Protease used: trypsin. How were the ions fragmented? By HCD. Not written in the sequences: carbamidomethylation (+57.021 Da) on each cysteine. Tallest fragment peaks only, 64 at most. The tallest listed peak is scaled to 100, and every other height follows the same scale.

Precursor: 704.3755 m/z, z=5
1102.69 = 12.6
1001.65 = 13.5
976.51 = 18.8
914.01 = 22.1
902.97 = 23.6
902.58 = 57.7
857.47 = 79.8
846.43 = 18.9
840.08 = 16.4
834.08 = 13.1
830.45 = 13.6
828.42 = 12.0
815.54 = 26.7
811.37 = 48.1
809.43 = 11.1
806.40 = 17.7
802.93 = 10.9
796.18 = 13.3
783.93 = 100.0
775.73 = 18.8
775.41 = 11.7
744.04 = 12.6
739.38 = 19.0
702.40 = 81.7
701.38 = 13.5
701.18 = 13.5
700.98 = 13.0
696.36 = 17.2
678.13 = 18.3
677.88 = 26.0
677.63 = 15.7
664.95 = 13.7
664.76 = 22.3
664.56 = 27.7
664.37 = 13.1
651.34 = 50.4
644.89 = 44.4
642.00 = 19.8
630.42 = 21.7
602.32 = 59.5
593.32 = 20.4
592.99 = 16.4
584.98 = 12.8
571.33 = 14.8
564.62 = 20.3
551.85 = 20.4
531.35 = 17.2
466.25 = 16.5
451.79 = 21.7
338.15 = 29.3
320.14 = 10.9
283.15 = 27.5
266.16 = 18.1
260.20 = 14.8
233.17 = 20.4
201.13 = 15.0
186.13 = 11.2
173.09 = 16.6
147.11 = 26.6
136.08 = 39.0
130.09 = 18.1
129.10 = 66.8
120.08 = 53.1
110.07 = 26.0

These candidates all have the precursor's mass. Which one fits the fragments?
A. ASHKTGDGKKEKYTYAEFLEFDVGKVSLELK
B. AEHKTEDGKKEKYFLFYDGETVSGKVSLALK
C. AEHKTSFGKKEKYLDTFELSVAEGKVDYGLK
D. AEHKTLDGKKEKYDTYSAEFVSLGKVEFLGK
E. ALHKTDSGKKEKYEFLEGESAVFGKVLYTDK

Answer: B

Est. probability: 0.99
Fragment ions:
y1 147.11
y2 260.20
y5 531.35
y6 630.42
y8 815.54
y9 902.58
y9++ 451.79
y10 1001.65
y11 1102.69
y11++ 551.85
y13++ 644.89
y14++ 702.40
y15++ 783.93
y16++ 857.47
y17++ 914.01
b3 338.15
b4 466.25
b7 811.37
b14++ 846.43
b14+++ 564.62
b15++ 902.97
b15+++ 602.32
b16++ 976.51
b16+++ 651.34
b18+++ 744.04
y1-H2O 129.10
y1-NH3 130.09
b3-H2O 320.14
a2 173.09
p-NH3^5 700.98
internal GK 186.13
internal TV 201.13
internal HK 266.16
imm H 110.07
imm F 120.08
imm Y 136.08
p-NH3^5 isotope 701.18
p-NH3^5 2nd isotope 701.38